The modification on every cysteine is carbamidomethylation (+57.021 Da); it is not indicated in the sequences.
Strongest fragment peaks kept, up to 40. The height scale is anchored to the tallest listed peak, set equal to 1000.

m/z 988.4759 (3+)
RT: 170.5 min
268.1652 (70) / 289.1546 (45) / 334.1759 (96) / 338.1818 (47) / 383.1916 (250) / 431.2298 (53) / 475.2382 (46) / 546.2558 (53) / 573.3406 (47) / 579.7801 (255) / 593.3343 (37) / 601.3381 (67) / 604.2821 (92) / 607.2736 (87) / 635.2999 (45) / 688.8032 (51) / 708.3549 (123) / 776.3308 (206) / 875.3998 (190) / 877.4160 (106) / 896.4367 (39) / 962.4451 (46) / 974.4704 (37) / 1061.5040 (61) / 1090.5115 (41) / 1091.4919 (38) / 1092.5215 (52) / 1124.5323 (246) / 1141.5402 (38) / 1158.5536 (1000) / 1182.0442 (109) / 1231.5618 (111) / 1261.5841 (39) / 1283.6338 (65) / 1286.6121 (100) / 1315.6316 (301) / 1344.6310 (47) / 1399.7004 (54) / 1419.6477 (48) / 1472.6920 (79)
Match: GIYPAVDPLDSTSTM[Oxidation]LQP[Oxidation]AVVGDEHYR
Estimated probability: 0.60
Runners-up: anything else (prob. 0.40)
Fragment assignments: int. PAV at 268.1652, b3 at 334.1759, y2 at 338.1818, int. PAVD at 383.1916, b4 at 431.2298, y3 at 475.2382, a6 at 573.3406, y10 2+ at 579.7801, b6 at 601.3381, y4 at 604.2821, y11-NH3 2+ at 635.2999, y6 at 776.3308, y7 at 875.3998, y24 3+ at 877.4160, y8 at 974.4704, y20 2+ at 1124.5323, y10 at 1158.5536, y21 2+ at 1182.0442, y11 at 1286.6121, y24 2+ at 1315.6316, y12 at 1399.7004

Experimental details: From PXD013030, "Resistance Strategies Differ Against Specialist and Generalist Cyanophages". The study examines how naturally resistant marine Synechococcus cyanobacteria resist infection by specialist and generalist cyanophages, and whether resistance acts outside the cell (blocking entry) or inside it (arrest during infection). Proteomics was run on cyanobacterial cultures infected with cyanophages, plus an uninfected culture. For digestion, trypsin was used. The instrument in this experiment was Q Exactive; ions were fragmented by HCD.